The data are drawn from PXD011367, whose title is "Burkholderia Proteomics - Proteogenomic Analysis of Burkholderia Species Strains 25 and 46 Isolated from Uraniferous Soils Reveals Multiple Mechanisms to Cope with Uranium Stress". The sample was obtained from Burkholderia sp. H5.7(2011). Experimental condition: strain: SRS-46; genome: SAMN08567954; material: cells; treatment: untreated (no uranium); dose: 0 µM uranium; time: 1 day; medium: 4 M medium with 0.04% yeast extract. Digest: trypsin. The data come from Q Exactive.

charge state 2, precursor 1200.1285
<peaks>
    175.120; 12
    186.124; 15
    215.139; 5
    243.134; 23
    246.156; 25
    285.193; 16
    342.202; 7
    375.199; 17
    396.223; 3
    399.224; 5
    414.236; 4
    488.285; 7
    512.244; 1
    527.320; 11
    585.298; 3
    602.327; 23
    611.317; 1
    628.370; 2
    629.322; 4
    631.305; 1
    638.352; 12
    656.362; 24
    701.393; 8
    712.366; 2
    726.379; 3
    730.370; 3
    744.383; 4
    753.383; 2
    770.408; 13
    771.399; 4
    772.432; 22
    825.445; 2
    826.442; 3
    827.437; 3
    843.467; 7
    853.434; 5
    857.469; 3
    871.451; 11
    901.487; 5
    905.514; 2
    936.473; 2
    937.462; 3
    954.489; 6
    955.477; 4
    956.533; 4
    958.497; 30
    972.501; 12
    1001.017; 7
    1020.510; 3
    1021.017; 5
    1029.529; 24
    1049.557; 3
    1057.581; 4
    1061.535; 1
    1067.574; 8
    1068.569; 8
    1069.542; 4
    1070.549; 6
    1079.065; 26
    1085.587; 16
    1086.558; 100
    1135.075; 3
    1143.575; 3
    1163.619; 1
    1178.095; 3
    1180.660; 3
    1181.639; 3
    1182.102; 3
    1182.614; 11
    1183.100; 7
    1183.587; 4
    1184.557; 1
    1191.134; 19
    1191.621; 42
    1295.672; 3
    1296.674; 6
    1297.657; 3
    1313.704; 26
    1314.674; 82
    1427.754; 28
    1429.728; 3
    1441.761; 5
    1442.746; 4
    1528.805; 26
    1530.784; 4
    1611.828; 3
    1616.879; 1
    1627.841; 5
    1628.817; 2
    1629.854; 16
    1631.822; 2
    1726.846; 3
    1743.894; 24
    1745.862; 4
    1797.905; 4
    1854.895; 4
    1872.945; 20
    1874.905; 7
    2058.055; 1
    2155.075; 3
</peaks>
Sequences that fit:
1. IEVGKENTTIIDGAGEAVNIEAR, almost certain, 99%
Chemical formula: C101H171N29O38
Theoretical neutral mass: 2398.2340 Da
Intensity explained: 87%
Backbone bonds with an ion: 21 of 22
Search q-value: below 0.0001
Measured neutral mass: 2398.242 Da
What each peak is: 175.120 y1, 186.124 int(GK), 215.139 a2, 243.134 b2, 246.156 y2, 285.193 int(VGK), 342.202 b3, 375.199 y3, 399.224 b4, 414.236 int(EVGK), 488.285 y4, 527.320 b5, 585.298 y5-NH3, 602.327 y5, 628.370 a6, 638.352 b6-H2O, 656.362 b6, 701.393 y6, 753.383 b7-NH3, 770.408 b7, 772.432 y7, 853.434 b8-H2O, 871.451 b8, 901.487 y8, 954.489 b9-H2O, 955.477 b9-NH3, 958.497 y9, 972.501 b9, 1001.017 y19++, 1021.017 y20-NH3++, 1029.529 y10, 1067.574 b10-H2O, 1068.569 b10-NH3, 1069.542 y11-NH3, 1070.549 y21-NH3++, 1079.065 y21++, 1085.587 b10, 1086.558 y11, 1135.075 y22-NH3++, 1143.575 y22++, 1180.660 b11-H2O, 1181.639 b11-NH3, 1183.587 y12-H2O, 1184.557 y12-NH3, 1191.134 precursor-H2O++, 1191.621 precursor-NH3++, 1295.672 b12-H2O, 1296.674 b12-NH3, 1297.657 y13-NH3, 1313.704 b12, 1314.674 y13, 1427.754 y14, 1441.761 b14, 1528.805 y15, 1611.828 y16-H2O, 1627.841 b16, 1629.854 y16, 1726.846 y17-NH3, 1743.894 y17, 1872.945 y18, 2058.055 y20